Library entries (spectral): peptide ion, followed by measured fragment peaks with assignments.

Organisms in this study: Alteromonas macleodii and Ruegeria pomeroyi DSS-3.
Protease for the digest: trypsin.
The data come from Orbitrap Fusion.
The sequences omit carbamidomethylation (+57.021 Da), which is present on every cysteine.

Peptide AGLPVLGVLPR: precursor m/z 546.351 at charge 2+
  (157.13) 2.7
  (158.09) 2.9 y1-NH3
  (159.09) 4.7
  (169.10) 2.6
  (169.13) 61.2 PV-CO internal
  (173.13) 1.4
  (175.12) 13.3 y1
  (183.11) 5.0
  (183.15) 4.5 LP-CO internal
  (185.13) 2.1
  (185.16) 2.1 VL-CO internal
  (197.13) 46.7 PV internal
  (200.14) 1.3
  (201.12) 6.2
  (209.10) 1.7
  (211.14) 4.1 LP internal
  (212.14) 1.7
  (213.09) 2.3
  (213.16) 1.9 VL internal
  (214.15) 3.3 a3
  (215.14) 1.2
  (218.15) 5.8
  (223.11) 3.5
  (226.12) 2.3
  (229.12) 3.7
  (242.15) 6.3 b3
  (244.09) 1.8
  (244.17) 3.9
  (253.09) 5.7
  (254.15) 1.4
  (255.14) 13.6 y2-NH3
  (267.11) 2.2
  (267.15) 5.4
  (268.16) 1.3 GLP internal
  (270.18) 3.7 VLG internal
  (272.17) 14.1 y2
  (278.11) 1.2
  (282.18) 1.9
  (296.16) 1.9
  (296.20) 1.4
  (298.14) 1.3
  (299.17) 1.7
  (305.16) 2.1
  (310.21) 10.9 LPV internal
  (311.21) 3.3
  (322.19) 2.8
  (325.19) 3.7
  (331.23) 1.8
  (338.14) 1.7
  (339.20) 3.2 b4
  (339.24) 1.4
  (367.23) 5.8 GLPV internal
  (368.23) 3.9 y3-NH3
  (382.13) 6.0
  (385.26) 9.7 y3
  (410.28) 4.7
  (425.78) 20.7 y8^2
  (435.20) 2.3
  (435.27) 2.2
  (438.26) 3.6
  (444.32) 1.2
  (451.23) 1.4
  (466.30) 4.0 PVLGV internal
  (481.21) 2.4
  (484.32) 8.1 y4
  (506.24) 4.3
  (506.31) 2.9
  (507.31) 2.1
  (523.36) 2.7
  (541.35) 66.1 y5
  (556.81) 1.3
  (564.33) 1.7
  (566.27) 1.3
  (579.39) 1.9 PVLGVL internal
  (580.38) 1.3
  (596.23) 3.4
  (612.36) 7.0
  (612.87) 9.7
  (613.26) 2.1
  (620.35) 7.7
  (635.35) 1.6
  (654.43) 100.0 y6
  (662.39) 1.4
  (669.87) 1.9
  (670.37) 2.6
  (703.32) 1.4
  (705.38) 1.7
  (724.29) 4.7
  (753.50) 25.0 y7
  (766.39) 1.3
  (782.38) 1.3
  (783.42) 4.7
  (791.43) 2.0
  (835.39) 1.7
  (850.55) 62.8 y8
  (855.33) 1.2
  (948.43) 1.5
  (966.43) 2.0
  (975.55) 1.5
  (1079.52) 2.3
Probability: 0.99